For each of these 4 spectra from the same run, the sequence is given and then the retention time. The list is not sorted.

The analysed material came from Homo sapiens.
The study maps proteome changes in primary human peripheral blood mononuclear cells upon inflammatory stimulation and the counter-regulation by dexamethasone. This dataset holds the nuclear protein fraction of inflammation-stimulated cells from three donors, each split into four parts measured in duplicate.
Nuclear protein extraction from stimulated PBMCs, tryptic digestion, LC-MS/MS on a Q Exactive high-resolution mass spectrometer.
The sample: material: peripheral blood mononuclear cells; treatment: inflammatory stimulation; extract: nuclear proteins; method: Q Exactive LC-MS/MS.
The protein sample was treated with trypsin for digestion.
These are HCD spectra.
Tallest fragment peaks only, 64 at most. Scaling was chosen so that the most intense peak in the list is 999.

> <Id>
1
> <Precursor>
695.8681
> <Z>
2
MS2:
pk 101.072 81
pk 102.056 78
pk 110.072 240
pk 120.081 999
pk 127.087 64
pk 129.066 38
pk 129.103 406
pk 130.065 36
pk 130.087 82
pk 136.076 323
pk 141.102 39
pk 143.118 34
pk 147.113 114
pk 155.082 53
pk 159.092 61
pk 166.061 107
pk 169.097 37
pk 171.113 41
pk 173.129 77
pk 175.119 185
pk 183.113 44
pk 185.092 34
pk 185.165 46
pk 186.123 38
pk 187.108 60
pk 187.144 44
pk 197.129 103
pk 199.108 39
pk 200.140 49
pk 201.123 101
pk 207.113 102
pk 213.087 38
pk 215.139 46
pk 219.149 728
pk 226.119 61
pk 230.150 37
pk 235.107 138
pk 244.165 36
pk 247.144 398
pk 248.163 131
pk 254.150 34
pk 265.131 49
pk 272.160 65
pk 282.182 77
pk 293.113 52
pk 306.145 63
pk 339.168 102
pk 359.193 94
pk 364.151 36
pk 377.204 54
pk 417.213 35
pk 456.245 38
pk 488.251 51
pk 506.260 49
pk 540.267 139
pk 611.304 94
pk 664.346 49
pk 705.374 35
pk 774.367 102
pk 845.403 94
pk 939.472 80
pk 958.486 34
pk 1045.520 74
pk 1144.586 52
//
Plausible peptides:
* FVVSLAYAYETK - 99%
Ion assignments: Imm-E 102.056 | Imm-F 120.081 | y1-H2O 129.103 | y1-NH3 130.087 | Imm-Y 136.076 | y1 147.113 | internal VS-H2O 169.097 | internal SL-CO 173.129 | internal SL-H2O 183.113 | internal VS 187.108 | internal SL 201.123 | internal AY-CO 207.113 | a2 219.149 | y2-H2O 230.150 | internal AY 235.107 | b2 247.144 | y2 248.163 | internal SLA-H2O 254.150 | internal SLA 272.160 | internal YE 293.113 | internal AYA 306.145 | y3-H2O 359.193 | internal AYE 364.151 | y3 377.204 | y4 540.267 | y5 611.304 | y6 774.367 | y7 845.403 | y8 958.486 | y9 1045.520 | y10 1144.586
Elution time: 137.4 minutes

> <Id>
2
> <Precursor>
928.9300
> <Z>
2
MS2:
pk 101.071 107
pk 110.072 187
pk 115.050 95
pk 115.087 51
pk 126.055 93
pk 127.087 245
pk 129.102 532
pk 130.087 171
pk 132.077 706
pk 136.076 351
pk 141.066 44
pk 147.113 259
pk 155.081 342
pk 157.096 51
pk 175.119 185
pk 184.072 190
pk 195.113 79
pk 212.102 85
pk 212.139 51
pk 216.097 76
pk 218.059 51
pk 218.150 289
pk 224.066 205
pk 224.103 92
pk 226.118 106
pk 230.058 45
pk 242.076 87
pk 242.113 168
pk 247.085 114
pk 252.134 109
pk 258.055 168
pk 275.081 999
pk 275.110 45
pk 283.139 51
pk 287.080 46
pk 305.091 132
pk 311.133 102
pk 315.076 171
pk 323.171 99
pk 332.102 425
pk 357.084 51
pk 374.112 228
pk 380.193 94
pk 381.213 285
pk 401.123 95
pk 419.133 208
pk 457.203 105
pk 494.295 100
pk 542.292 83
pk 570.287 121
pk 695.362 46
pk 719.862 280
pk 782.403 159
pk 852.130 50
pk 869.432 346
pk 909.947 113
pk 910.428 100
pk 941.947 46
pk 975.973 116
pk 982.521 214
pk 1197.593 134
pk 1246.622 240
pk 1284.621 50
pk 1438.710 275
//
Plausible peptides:
* NC(cam)GSPGSSQLSSNSLYAK - 99%
Ion assignments: Imm-Q 101.071 | internal PG-CO 127.087 | y1-H2O 129.102 | y1-NH3 130.087 | Imm-Y 136.076 | y1 147.113 | internal PG 155.081 | internal SQ 216.097 | internal C(cam)G 218.059 | y2 218.150 | internal GSP-H2O 224.103 | internal GSP 242.113 | a2 247.085 | b2-NH3 258.055 | b2 275.081 | internal C(cam)GS-H2O 287.080 | internal C(cam)GS 305.091 | b3-NH3 315.076 | b3 332.102 | y3 381.213 | b4-H2O 401.123 | b4 419.133 | internal PGSSQ 457.203 | y4 494.295 | internal PGSSQL 570.287 | y6 695.362 | y14 2+ 719.862 | y7 782.403 | y8 869.432 | y9 982.521 | y11 1197.593 | y14 1438.710
Elution time: 39.3 minutes

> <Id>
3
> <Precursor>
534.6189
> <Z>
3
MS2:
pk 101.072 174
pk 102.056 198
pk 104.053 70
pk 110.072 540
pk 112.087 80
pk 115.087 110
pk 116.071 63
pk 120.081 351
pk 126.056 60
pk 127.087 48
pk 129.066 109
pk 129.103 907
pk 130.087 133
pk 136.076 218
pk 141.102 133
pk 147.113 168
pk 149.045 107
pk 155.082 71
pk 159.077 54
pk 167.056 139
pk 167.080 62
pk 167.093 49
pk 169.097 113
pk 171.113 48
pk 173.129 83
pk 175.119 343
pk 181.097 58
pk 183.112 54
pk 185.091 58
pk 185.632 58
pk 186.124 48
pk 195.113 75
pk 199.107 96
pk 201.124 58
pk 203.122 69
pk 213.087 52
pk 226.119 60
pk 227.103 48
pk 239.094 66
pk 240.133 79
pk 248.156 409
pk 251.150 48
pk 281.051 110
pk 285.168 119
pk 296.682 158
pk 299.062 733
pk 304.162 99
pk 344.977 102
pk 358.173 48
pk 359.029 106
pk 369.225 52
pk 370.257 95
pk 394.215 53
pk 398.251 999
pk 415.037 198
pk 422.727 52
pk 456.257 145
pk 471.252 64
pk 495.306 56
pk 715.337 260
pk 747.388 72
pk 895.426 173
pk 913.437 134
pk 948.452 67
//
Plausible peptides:
* RQLPPPPTPANEER - 99%
Ion assignments: Imm-Q 101.072 | Imm-E 102.056 | Imm-R-NH3 112.087 | y1 175.119 | b4 2+ 248.156 | b2 285.168 | b5 2+ 296.682 | y2 304.162 | y6 2+ 358.173 | a3 370.257 | b3 398.251 | b4 495.306 | y6 715.337 | y8-H2O 895.426 | y8 913.437
Elution time: 11.5 minutes

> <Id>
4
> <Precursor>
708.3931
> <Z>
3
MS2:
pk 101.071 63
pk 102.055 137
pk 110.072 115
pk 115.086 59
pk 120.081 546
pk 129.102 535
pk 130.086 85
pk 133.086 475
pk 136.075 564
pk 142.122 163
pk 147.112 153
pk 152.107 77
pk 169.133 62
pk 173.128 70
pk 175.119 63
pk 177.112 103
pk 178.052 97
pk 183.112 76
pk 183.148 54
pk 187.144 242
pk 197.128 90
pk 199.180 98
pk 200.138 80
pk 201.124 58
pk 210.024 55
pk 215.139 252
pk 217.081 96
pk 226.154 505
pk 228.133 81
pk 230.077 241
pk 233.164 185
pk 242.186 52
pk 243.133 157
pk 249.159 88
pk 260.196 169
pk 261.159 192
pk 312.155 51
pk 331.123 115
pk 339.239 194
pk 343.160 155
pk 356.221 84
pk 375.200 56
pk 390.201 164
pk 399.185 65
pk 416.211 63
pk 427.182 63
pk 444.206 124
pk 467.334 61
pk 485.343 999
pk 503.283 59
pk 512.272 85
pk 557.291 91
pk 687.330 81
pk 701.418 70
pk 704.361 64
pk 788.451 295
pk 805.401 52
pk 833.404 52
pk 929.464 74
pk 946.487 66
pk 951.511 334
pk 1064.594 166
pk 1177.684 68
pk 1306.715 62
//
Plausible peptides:
* LTDNIFLEILYSTDPKLK - 99%
Ion assignments: Imm-E 102.055 | Imm-F 120.081 | y1-H2O 129.102 | y1-NH3 130.086 | Imm-Y 136.075 | y1 147.112 | a2 187.144 | b2-H2O 197.128 | internal NI-CO 200.138 | b2 215.139 | internal TD 217.081 | internal PK 226.154 | internal NI 228.133 | internal DN 230.077 | internal IF-CO 233.164 | y2-H2O 242.186 | internal LE 243.133 | y2 260.196 | internal IF 261.159 | b3-H2O 312.155 | internal TDN 331.123 | internal PKL 339.239 | internal DNI 343.160 | internal NIF 375.200 | internal FLE 390.201 | a4 416.211 | b4-NH3 427.182 | b4 444.206 | y4-H2O 467.334 | y4 485.343 | internal IFLE 503.283 | b5 557.291 | b6-NH3 687.330 | y6 701.418 | b6 704.361 | y7 788.451 | b8-NH3 929.464 | b8 946.487 | y8 951.511 | y9 1064.594 | y10 1177.684 | y11 1306.715
Elution time: 227.2 minutes